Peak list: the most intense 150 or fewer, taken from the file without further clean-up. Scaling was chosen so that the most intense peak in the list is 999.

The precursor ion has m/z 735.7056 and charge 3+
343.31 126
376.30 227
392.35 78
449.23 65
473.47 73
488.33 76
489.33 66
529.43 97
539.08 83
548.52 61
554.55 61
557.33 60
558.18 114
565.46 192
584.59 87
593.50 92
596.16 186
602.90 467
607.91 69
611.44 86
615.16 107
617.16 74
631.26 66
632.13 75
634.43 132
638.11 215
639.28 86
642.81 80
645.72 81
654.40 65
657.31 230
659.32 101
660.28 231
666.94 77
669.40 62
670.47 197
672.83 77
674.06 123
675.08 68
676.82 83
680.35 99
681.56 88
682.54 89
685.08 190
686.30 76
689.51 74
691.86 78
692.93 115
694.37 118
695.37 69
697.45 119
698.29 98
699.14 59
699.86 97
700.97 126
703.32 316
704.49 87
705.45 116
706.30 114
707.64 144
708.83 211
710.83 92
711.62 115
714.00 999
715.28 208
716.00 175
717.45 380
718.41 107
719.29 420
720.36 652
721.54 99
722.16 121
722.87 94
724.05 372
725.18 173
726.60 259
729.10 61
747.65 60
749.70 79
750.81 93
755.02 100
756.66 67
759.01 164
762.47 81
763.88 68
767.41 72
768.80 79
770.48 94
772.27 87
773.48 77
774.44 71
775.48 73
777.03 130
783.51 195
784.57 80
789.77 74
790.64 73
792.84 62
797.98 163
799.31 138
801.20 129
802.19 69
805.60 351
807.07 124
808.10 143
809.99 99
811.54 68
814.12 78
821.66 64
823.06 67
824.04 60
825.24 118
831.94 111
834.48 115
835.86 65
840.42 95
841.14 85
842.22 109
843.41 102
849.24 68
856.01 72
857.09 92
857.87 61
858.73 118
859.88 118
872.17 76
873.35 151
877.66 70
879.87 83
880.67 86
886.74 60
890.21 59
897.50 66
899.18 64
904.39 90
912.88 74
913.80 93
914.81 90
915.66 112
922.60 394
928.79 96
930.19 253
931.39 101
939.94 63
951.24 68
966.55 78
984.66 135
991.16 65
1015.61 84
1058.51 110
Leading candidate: (+229.16)-ITLIIGGSYGAGNYGM(+15.99)C(+57.02)GR, near certain
Molecular formula: C92[13C]4H154N25[15N]O29S2
Precursor error: +1.3 ppm
Intensity explained: 15%
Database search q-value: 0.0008
From protein: Methylcrotonoyl-CoA carboxylase beta chain, mitochondrial (MCCC2, Q9HCC0)
Organism: Homo sapiens
Observed mass: 2204.095 Da
Fragment ions: 539.08 = y4; 596.16 = y5; 873.35 = y7; 930.19 = y8; 611.44 = y11++; 343.31 = b1; 557.33 = b3; 670.47 = b4; 783.51 = b5; 840.42 = b6; 897.50 = b7; 984.66 = b8; 602.90 = b10++; 724.05 = b13++; 805.60 = b14++; 784.57 = b5 iso1

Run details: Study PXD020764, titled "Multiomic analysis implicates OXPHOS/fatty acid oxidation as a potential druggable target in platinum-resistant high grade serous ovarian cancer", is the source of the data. Sample origin: Homo sapiens. Paired high grade serous ovarian cancer cell lines taken from three patients before and after acquiring platinum resistance were treated with carboplatin (8 and 24 hours) or vehicle, in biological triplicate, and profiled by multiomics to find pathways linked to resistance. These runs are the acetylome of the cell lines, multiplexed as six TMT-10plex groups, each with a pooled bridge channel. Recorded for this sample: material: cells; health: high grade serous ovarian cancer; extract: acetyl-lysine peptide enrichment (acetylome); multiplexed conditions: cell line pairs (platinum-sensitive and resistant), carboplatin 8 h, 24 h or vehicle, plus bridge channel. Proteins were digested with trypsin. Spectra were recorded on Orbitrap Fusion using CID fragmentation. Expect fragment mass errors of up to 0.5 m/z.